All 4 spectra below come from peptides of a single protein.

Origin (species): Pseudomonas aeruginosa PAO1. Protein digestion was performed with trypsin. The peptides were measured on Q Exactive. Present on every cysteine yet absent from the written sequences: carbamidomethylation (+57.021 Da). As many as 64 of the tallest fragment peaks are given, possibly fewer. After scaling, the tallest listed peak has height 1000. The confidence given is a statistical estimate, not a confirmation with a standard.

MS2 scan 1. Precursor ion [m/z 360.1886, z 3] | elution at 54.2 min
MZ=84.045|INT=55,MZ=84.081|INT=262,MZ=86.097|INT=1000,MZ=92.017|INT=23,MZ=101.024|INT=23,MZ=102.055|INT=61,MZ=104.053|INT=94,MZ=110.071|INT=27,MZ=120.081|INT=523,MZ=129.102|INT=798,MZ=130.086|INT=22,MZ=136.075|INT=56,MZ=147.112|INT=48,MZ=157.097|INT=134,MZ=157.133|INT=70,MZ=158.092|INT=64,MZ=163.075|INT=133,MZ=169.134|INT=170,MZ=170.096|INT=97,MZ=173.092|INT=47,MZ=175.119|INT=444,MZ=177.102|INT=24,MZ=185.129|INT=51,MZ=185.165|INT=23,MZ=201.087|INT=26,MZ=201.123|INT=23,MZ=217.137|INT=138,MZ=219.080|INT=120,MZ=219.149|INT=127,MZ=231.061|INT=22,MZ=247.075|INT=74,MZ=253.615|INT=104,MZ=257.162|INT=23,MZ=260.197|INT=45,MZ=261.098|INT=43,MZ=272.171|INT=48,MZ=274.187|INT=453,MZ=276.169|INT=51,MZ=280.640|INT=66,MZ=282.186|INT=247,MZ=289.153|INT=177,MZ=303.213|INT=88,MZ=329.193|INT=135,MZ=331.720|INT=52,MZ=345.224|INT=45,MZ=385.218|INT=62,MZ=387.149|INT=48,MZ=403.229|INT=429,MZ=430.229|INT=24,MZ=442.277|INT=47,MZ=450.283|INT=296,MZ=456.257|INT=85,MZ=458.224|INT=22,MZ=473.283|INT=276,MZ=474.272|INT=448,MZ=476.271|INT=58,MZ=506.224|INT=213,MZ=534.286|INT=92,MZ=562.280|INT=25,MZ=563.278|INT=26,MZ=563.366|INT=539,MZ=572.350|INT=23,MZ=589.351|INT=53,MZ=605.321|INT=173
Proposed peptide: FKDDVAEVR (very high)
Marked peaks:
mz,ion
84.045,imm. E-H2O
84.081,imm. K-NH3
102.055,imm. E
120.081,imm. F
158.092,y1-NH3
175.119,y1
253.615,b4²⁺
257.162,y2-NH3
274.187,y2
276.169,b2
385.218,y3-H2O
403.229,y3
456.257,y4-H2O
458.224,int KDDV
474.272,y4
506.224,b4

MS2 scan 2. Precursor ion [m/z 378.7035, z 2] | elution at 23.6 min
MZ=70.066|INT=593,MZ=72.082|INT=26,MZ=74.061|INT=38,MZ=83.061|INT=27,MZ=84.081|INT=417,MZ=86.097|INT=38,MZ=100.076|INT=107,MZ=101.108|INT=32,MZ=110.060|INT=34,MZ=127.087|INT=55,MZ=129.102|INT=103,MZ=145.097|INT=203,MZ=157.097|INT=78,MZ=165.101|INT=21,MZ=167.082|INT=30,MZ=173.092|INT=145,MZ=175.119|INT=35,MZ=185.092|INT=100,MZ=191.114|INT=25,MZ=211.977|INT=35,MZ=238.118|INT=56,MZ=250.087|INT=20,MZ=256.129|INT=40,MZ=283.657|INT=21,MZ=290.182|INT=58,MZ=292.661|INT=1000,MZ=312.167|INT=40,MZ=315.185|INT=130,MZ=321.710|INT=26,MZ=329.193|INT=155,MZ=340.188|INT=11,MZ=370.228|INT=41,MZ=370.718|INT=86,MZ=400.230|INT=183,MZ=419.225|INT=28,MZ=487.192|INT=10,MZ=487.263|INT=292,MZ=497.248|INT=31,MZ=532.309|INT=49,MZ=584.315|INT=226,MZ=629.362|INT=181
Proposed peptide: ATPSAPGR (very high)
Marked peaks:
mz,ion
70.066,imm. P
74.061,imm. T
145.097,a2
157.097,int PS-CO
167.082,int PS-H2O
173.092,b2
175.119,y1
185.092,int PS
238.118,int PSA-H2O
256.129,int PSA
283.657,y6-H2O²⁺
292.661,y6²⁺
312.167,y3-NH3
329.193,y3
400.230,y4
487.263,y5
584.315,y6

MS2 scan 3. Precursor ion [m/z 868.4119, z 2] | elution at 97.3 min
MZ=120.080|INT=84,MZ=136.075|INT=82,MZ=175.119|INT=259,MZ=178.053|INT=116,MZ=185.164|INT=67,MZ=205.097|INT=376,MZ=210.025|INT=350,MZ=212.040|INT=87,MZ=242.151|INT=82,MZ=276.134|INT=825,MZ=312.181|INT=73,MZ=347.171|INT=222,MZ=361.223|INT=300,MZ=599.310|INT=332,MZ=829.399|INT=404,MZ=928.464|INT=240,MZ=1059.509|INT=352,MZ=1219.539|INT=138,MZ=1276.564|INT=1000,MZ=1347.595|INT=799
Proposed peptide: FGAIAGCMVTEGMVHR (very high)
Marked peaks:
mz,ion
120.080,imm. F
175.119,y1
205.097,b2
242.151,int GAI
276.134,b3
312.181,y2
599.310,y5
829.399,y7
928.464,y8
1059.509,y9
1219.539,y10
1276.564,y11
1347.595,y12

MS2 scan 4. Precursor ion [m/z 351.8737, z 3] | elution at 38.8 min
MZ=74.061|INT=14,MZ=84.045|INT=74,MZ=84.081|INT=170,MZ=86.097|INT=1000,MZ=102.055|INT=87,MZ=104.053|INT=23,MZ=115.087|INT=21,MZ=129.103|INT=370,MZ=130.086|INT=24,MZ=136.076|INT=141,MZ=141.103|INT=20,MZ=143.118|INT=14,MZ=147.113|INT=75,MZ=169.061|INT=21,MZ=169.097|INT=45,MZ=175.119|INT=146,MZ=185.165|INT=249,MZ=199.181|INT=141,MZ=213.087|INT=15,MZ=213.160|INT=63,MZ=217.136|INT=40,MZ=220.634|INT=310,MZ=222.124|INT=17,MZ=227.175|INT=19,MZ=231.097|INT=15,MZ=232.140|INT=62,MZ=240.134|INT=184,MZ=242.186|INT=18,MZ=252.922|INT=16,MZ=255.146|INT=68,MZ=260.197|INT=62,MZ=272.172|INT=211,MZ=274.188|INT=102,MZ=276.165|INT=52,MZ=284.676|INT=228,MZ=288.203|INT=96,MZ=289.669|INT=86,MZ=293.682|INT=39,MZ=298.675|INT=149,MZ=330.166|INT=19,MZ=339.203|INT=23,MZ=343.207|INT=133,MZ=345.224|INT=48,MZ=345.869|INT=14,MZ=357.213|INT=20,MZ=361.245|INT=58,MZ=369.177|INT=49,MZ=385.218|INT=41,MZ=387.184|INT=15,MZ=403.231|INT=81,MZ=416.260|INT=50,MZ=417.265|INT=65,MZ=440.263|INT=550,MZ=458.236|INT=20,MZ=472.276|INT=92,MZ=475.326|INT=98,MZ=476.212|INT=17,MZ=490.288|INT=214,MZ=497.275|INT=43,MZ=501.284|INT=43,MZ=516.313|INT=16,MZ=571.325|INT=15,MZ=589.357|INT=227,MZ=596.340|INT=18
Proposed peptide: EKEKVPAPR (very high)
Marked peaks:
mz,ion
84.045,imm. E-H2O
84.081,imm. K-NH3
102.055,a1
175.119,y1
220.634,y4²⁺
240.134,b2-H2O
255.146,y2-NH3
272.172,y2
298.675,b5-H2O²⁺
339.203,int EKV-H2O
343.207,y3
345.869,precursor-H2O³⁺
357.213,int EKV
369.177,b3-H2O
387.184,b3
440.263,y4
497.275,b4-H2O
596.340,b5-H2O

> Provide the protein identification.
Translation initiation factor IF-2 (infB, Q9HV55).

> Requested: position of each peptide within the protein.
EKEKVPAPR (210-218), ATPSAPGR (510-517), FGAIAGCMVTEGMVHR (760-775), FKDDVAEVR (799-807).

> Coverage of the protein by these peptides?
42 of its 840 residues (5%).